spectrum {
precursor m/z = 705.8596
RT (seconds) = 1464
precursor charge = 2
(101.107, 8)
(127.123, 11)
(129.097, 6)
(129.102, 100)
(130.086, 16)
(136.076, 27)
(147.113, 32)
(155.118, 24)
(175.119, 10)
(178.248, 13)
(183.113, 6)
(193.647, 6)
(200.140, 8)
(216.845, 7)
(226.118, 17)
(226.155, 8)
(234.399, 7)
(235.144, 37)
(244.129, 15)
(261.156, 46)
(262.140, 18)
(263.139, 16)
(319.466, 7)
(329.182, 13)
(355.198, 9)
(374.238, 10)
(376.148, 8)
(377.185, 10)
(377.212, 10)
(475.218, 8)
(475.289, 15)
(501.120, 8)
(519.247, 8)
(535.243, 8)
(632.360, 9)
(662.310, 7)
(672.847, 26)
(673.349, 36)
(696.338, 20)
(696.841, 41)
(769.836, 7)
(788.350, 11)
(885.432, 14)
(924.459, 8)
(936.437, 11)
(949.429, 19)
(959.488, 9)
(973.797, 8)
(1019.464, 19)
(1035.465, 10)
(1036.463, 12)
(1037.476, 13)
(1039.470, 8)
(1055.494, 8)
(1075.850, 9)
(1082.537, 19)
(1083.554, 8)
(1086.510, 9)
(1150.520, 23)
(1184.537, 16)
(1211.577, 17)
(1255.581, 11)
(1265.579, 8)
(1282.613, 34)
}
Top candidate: KAEGTYE(me)E(me)TLNK - more likely than not, 75%
Labelled peaks: a1 = 101.107, y1-H2O = 129.102, y1-NH3 = 130.086, Y immonium = 136.076, y1 = 147.113, b2-NH3 = 183.113, b2 = 200.140, y2-NH3 = 244.129, y2 = 261.156, b3 = 329.182, y3 = 374.238, y4 = 475.289, b9(2+) = 519.247, precursor-H2O(2+) = 696.841, y7 = 924.459, b8 = 936.437, b9-H2O = 1019.464, b9 = 1037.476, y9 = 1082.537, y10 = 1211.577, y11-NH3 = 1265.579, y11 = 1282.613

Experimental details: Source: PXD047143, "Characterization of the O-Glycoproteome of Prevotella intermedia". Biological source: Prevotella intermedia ATCC 25611 = DSM 20706. Sample conditions: strain: ATCC 25611. Digestion: trypsin. MS instrument: Orbitrap Fusion Lumos.